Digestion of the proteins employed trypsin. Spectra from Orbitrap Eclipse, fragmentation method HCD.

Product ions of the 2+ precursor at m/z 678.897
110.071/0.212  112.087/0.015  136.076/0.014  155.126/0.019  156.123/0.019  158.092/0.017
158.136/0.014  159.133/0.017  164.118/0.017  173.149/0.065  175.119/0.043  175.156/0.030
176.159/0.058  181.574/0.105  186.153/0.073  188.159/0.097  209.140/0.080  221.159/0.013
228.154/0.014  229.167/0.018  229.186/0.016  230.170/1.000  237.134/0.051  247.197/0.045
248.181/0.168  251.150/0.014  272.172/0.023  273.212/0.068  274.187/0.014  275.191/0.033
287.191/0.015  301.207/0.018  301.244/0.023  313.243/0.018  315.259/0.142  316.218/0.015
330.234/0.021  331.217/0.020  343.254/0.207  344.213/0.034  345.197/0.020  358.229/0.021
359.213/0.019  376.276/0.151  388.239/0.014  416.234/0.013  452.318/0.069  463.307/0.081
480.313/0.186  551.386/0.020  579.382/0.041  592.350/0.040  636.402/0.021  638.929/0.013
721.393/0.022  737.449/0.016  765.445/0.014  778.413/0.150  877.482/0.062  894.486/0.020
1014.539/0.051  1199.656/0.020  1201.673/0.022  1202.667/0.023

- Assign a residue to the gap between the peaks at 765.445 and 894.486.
  Gap: 129.041 | Match: glutamate (E) | Residue mass: 129.043

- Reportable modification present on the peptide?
  Yes, this peptide carries a TMT 6/10/11-plex tag on the N-terminus and a TMT 6/10/11-plex tag on K8.

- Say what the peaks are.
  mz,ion
376.276,y1
463.307,y2
592.350,y3
721.393,y4
778.413,y5
877.482,y6
1014.539,y7
343.254,b1
480.313,b2
579.382,b3
636.402,b4
765.445,b5
894.486,b6
315.259,a1
452.318,a2
551.386,a3
737.449,a5
110.071,immonium H
230.170,whole tag

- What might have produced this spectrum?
  [TMT6plex]-LHVGEESK[TMT6plex] 0.99

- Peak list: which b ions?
  b1, b2, b3, b4, b5 and b6.

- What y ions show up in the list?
  y1, y2, y3, y4, y5, y6 and y7.